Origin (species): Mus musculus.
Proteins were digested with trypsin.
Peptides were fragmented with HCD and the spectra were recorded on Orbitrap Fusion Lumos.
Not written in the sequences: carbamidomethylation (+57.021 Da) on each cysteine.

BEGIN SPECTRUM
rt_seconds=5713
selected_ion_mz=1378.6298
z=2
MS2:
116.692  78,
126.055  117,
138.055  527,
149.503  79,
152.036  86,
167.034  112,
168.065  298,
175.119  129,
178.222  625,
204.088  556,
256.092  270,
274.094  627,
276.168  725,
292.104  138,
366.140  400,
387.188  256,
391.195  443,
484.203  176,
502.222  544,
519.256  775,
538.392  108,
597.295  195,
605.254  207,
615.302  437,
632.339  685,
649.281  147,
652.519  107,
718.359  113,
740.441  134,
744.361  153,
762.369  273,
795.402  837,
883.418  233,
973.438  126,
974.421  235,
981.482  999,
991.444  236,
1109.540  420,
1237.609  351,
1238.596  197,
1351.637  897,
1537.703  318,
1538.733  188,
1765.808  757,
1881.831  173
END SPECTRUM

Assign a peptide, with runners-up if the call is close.
DSALDLFNDPMWNQQWYLQDTR [firm]

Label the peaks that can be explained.
| m/z | ion |
|---|---|
| 175.119 | y1 |
| 256.092 | b3-H2O |
| 276.168 | y2 |
| 387.188 | b4 |
| 391.195 | y3 |
| 484.203 | b5-H2O |
| 502.222 | b5 |
| 519.256 | y4 |
| 597.295 | b6-H2O |
| 615.302 | b6 |
| 632.339 | y5 |
| 744.361 | b7-H2O |
| 762.369 | b7 |
| 795.402 | y6 |
| 883.418 | y13^2+ |
| 973.438 | b9-H2O |
| 974.421 | b9-NH3 |
| 981.482 | y7 |
| 991.444 | b9 |
| 1109.540 | y8 |
| 1237.609 | y9 |
| 1351.637 | y10 |
| 1537.703 | y11 |
| 1765.808 | y13 |

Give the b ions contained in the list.
b4, b5, b6, b7 and b9.

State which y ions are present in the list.
y1, y2, y3, y4, y5, y6, y7, y8, y9, y10, y11 and y13.

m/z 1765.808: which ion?
m/z 1765.808 is identified as y13, representing the last 13 residues (PMWNQQWYLQDTR), charge 1+.